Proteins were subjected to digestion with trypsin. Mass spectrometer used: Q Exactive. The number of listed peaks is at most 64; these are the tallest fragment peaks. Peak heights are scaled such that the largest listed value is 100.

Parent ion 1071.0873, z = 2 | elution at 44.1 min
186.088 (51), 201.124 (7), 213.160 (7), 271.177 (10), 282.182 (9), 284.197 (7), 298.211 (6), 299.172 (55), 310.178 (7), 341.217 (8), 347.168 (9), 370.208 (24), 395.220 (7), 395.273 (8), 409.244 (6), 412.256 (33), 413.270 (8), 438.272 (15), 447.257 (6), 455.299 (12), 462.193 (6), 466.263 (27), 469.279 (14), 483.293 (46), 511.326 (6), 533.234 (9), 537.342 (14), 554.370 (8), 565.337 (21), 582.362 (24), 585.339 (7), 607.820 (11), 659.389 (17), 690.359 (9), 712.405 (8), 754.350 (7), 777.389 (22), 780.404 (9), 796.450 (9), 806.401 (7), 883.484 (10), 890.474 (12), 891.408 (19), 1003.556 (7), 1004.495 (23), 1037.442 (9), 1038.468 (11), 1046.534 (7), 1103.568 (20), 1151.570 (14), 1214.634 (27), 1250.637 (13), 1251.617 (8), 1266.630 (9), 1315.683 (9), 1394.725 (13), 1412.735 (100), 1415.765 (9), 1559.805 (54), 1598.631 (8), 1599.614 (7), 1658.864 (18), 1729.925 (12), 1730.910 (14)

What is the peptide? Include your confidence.
- ANILAVFPTPAYSHHIVYK: 0.99

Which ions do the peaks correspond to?
b2 at 186.09, internal IV at 213.16, a3 at 271.18, internal LAV at 284.20, internal ILA at 298.21, b3 at 299.17, y2 at 310.18, internal NIL at 341.22, y3 at 409.24, b4 at 412.26, a5 at 455.30, b5-NH3 at 466.26, b5 at 483.29, a6 at 554.37, b6-NH3 at 565.34, b6 at 582.36, y10++ at 607.82, y5 at 659.39, b7-NH3 at 712.41, y13++ at 780.40, y6 at 796.45, y7 at 883.48, y8 at 1046.53, y10 at 1214.63, y11 at 1315.68, y12-H2O at 1394.73, y12 at 1412.74, y13 at 1559.81, y14 at 1658.86

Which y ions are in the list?
y2, y3, y5, y6, y7, y8, y10, y11, y12, y13 and y14.

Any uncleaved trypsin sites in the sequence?
None.

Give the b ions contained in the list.
b2, b3, b4, b5 and b6.

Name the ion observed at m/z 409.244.
m/z 409.244 represents y3, namely the last 3 residues (VYK), charge 1+.